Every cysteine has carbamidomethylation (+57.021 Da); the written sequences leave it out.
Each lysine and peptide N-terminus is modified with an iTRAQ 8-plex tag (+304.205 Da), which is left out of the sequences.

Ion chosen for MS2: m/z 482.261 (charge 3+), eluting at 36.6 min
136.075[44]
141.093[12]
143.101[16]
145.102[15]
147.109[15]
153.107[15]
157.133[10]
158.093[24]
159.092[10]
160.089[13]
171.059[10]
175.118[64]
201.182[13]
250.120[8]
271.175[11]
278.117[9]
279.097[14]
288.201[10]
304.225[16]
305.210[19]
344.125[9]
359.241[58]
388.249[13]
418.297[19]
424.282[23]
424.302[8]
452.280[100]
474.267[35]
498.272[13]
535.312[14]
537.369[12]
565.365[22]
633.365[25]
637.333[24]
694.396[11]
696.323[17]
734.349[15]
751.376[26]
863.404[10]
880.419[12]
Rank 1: FLENYDAIR (0.99)
Mods: only the fixed ones
Formula: C59[13C]7H101N16[15N]O19
Calculated monoisotopic mass: 1443.7665 Da
Bonds covered: 8 of 8
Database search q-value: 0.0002
Taxon: Mus musculus
Order taken from the database: none
Peak labels:
m/z 452.280: b1
m/z 175.118: y1
m/z 359.241: y3
m/z 136.075: imm(Y)
m/z 474.267: y4
m/z 751.376: y6
m/z 158.093: y1-NH3
m/z 637.333: y5
m/z 424.282: a1
m/z 565.365: b2
m/z 305.210: cleaved tag
m/z 734.349: y6-NH3
m/z 279.097: int(YD)
m/z 880.419: y7
m/z 537.369: a2
m/z 271.175: y2-NH3
m/z 694.396: b3
m/z 288.201: y2
m/z 863.404: y7-NH3

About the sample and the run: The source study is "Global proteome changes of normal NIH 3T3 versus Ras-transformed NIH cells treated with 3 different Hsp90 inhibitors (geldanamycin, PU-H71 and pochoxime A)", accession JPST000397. This one is from Mus musculus. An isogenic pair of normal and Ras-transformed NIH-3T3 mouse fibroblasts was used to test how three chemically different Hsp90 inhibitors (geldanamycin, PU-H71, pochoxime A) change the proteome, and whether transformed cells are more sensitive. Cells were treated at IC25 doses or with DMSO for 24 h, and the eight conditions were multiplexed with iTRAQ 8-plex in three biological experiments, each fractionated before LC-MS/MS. The sample: material: cultured fibroblast cells; time: 24 h treatment; medium: DMEM with 10% fetal bovine serum; mixed in run: normal NIH-3T3 and Ras-transformed NIH-3T3 cells treated with vehicle (DMSO), geldanamycin, PU-H71 or pochoxime A. The sample was digested using trypsin. The instrument used was TripleTOF 5600.